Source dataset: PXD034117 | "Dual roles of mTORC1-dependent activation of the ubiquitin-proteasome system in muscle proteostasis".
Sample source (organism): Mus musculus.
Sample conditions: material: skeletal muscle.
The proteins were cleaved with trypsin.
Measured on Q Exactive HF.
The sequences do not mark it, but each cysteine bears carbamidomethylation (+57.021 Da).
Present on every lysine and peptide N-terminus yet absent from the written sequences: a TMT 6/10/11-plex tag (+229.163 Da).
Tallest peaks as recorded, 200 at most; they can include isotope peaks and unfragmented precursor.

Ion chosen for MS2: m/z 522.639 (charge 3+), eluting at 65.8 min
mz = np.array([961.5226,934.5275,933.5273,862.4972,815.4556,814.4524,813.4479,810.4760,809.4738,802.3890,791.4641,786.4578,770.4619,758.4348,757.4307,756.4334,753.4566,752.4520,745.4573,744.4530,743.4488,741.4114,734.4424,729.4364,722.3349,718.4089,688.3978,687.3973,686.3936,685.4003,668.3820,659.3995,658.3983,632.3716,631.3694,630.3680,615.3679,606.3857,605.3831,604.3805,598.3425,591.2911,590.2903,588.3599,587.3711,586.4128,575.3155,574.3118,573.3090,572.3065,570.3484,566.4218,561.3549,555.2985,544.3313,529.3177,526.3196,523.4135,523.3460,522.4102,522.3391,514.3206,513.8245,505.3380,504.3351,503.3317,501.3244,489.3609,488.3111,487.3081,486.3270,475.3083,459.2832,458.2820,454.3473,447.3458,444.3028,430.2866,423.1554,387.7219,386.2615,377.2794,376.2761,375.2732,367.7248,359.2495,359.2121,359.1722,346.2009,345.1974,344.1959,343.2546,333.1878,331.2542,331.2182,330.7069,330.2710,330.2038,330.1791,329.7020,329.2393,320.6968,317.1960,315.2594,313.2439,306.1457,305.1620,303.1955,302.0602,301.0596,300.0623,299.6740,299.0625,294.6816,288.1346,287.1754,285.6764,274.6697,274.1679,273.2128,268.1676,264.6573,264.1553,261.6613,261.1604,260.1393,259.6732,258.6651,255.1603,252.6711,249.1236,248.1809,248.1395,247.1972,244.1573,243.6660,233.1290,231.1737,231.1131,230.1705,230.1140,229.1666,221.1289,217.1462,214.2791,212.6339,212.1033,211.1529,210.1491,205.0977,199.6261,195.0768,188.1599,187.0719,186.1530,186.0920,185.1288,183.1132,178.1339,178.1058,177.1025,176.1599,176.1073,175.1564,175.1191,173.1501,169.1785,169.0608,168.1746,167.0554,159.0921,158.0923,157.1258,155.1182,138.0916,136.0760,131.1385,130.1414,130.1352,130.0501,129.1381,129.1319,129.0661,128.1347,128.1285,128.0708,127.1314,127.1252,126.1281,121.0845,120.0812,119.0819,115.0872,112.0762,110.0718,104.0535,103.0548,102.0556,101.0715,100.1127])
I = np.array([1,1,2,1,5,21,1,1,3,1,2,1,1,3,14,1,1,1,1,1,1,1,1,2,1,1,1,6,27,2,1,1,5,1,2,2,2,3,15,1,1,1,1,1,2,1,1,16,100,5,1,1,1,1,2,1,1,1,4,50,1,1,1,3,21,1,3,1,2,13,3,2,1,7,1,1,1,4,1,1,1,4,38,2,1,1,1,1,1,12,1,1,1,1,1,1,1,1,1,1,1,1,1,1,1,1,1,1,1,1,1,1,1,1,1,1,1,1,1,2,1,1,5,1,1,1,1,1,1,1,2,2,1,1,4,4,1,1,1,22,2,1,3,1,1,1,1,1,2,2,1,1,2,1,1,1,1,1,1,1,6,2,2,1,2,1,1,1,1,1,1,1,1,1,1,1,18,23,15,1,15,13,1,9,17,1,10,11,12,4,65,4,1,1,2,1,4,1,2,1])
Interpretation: DLDIAGFTQK - 99%
Modifications: only the fixed ones
Bond coverage: 9 of 9
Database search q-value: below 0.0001
From protein: Unconventional myosin-XVIIIa (Myo18a, Q9JMH9)
Location: 1502-1511
Organism: Mus musculus
Residues the ladder does not order: none
Annotation: b3 (573.3090); imm F (120.0812); y1 (376.2761); b4 (686.3936); reporter ion (130.1414); tag ion (230.1705); y2 (504.3351); b6 (814.4524); reporter ion (131.1385); reporter ion (128.1285); b3 isotope (574.3118); y3 (605.3831); reporter ion (130.1352); reporter ion (129.1381); b5 (757.4307); y2-NH3 (487.3081); reporter ion (129.1319); reporter ion (126.1281); b1 (345.1974); reporter ion (127.1252); reporter ion (127.1314); reporter ion (128.1347); b2 (458.2820); internal GF-CO (177.1025); b4 isotope (687.3973); b6 isotope (815.4556); a4 (658.3983); y2-NH3(2+) (244.1573); y1 isotope (377.2794); a2 (430.2866); imm F isotope (121.0845); b5 isotope (758.4348); y2 isotope (505.3380); internal FT-CO (221.1289); y3 isotope (606.3857); y5 (809.4738); y2-H2O (486.3270); imm Q (101.0715); internal TQ (230.1140); internal FT (249.1236); a5 (729.4364); a7 (933.5273); y2-NH3 isotope (488.3111); y5-H2O (791.4641); y3-H2O (587.3711); internal GF (205.0977); b3-H2O (555.2985); y4 (752.4520); internal AG (129.0661); tag ion isotope (231.1737); internal FT-H2O (231.1131); internal GFT (306.1457); a6 (786.4578); a4 isotope (659.3995); internal GFT-H2O (288.1346); b1 isotope (346.2009); b2 isotope (459.2832); y1-NH3 (359.2495); internal TQ-H2O (212.1033); y6-H2O (862.4972); y3-NH3(2+) (294.6816); y5 isotope (810.4760); y2(2+) (252.6711); y4-H2O (734.4424); b7 (961.5226); b3 2nd isotope (575.3155); b4-H2O (668.3820); internal IA (185.1288); b4 2nd isotope (688.3978); y4-H2O(2+) (367.7248); y4 isotope (753.4566); a7 isotope (934.5275); y3-NH3 (588.3599); internal GF-CO isotope (178.1058); y3(2+) (303.1955)
Probable second peptide in the scan: TIEGIVMAADSAR (3+, m/z 521.62): y1 (175.1191); y3 (333.1878); b2 (444.3028); y6 (590.2903); b4 (630.3680); b5 (743.4488)